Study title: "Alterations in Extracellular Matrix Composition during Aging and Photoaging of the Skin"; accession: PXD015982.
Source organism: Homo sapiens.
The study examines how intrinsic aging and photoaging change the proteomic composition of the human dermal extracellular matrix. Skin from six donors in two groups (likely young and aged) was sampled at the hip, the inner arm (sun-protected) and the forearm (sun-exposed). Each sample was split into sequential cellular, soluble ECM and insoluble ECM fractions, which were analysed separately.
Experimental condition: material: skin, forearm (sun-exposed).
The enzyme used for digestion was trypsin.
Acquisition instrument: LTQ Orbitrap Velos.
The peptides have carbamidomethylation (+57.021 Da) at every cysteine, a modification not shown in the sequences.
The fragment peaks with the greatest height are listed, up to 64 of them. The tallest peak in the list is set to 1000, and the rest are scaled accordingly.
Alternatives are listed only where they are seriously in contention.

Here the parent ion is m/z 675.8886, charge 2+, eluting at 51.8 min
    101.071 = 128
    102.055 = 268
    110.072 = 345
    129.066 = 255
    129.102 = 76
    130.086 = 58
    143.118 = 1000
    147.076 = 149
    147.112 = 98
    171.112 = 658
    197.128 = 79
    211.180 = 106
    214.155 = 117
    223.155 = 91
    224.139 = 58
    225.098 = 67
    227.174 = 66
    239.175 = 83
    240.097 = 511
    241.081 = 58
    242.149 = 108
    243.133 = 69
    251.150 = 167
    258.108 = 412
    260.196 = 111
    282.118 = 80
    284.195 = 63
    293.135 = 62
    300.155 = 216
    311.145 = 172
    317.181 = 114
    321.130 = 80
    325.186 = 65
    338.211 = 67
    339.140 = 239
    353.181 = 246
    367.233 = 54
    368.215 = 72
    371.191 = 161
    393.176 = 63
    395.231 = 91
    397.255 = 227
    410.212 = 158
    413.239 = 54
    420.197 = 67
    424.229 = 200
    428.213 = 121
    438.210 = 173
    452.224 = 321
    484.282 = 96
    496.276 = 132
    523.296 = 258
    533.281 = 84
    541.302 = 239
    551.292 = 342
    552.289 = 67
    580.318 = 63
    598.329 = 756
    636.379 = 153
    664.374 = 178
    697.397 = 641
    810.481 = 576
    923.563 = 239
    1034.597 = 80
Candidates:
#1 GLEQLLVGGSHLK, 99%
PTMs: none | Chemical formula: C60H103N17O18 | Monoisotopic mass: 1349.7667 Da | Mass error: -3.0 ppm | Source protein: Collagen alpha-1(VI) chain (COL6A1, P12109) | Measured neutral mass: 1349.763 Da | Residues the ladder does not order: G1-L2
Fragment matches:
101.071	imm. Q
102.055	imm. E
110.072	imm. H
129.102	y1-H2O
130.086	y1-NH3
143.118	a2
147.112	y1
171.112	b2
214.155	internal QL-CO
223.155	internal HL-CO
225.098	internal SH
227.174	internal LL
240.097	internal EQ-H2O
242.149	internal QL
243.133	internal LE
251.150	internal HL
258.108	internal EQ
260.196	y2
282.118	internal GSH
300.155	b3
339.140	internal GGSH
353.181	internal LEQ-H2O
371.191	internal LEQ
397.255	y3
428.213	b4
484.282	y4
541.302	b5
580.318	y6-H2O
598.329	y6
697.397	y7
923.563	y9
1034.597	y10-NH3